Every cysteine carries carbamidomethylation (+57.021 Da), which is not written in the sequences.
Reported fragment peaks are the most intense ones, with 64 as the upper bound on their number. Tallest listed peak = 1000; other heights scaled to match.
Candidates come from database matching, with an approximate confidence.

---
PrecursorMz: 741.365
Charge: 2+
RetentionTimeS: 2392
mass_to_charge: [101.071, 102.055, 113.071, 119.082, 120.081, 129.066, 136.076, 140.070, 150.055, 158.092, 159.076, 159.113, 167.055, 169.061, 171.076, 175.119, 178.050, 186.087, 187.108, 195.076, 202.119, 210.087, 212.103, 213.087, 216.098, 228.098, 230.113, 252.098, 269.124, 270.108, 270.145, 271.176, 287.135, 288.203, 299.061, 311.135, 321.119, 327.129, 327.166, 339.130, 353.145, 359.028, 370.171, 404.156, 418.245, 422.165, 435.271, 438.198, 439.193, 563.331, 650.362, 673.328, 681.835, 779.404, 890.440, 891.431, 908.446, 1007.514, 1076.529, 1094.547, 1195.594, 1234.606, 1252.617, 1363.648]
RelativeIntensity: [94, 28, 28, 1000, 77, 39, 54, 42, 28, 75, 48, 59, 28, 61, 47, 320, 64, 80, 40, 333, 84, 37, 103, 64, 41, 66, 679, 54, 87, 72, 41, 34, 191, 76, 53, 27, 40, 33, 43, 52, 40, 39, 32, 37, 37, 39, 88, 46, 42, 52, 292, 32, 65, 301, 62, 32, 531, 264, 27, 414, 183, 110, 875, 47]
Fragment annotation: 175.119 y1 +R, 288.203 y2 +L, 435.271 y3 +F, 563.331 y4 +Q, 650.362 y5 +S, 779.404 y6 +E, 908.446 y7 +E, 1007.514 y8 +V, 1094.547 y9 +S, 1195.594 y10 +T, 1252.617 y11 +G, 230.113 b2 +TQ, 287.135 b3 +G, 158.092 y1-NH3, 271.176 y2-NH3, 418.245 y3-NH3, 890.440 y7-H2O, 1076.529 y9-H2O, 1234.606 y11-H2O, 1363.648 y12-NH3, 681.835 y12-H2O 2+, 212.103 b2-H2O, 213.087 b2-NH3, 269.124 b3-H2O, 270.108 b3-NH3, 370.171 b4-H2O, 202.119 a2, 159.076 internal-GT, 159.113 internal-SV-CO, 186.087 internal-QG, 187.108 internal-SV, 216.098 internal-SQ, 101.071 imm. Q, 102.055 imm. E, 120.081 imm. F
Peptide candidates:
1. TQGTSVEESQFLR | 99%
PTMs: none
Backbone bonds with an ion: 11 of 12
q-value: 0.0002
Protein match: Uncharacterized protein (SEA0044, Q8GIS8)
Observed mass: 1480.715 Da

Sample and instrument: organism=Synechococcus elongatus PCC 7942 = FACHB-805. The sample: strain: PCC 7942; material: isolated thylakoid membranes; genotype: wild type; medium: BG11; treatment: growth light (40 µmol photons m-2 s-1); time: 14 days. Protease used: trypsin. The instrument was Q Exactive.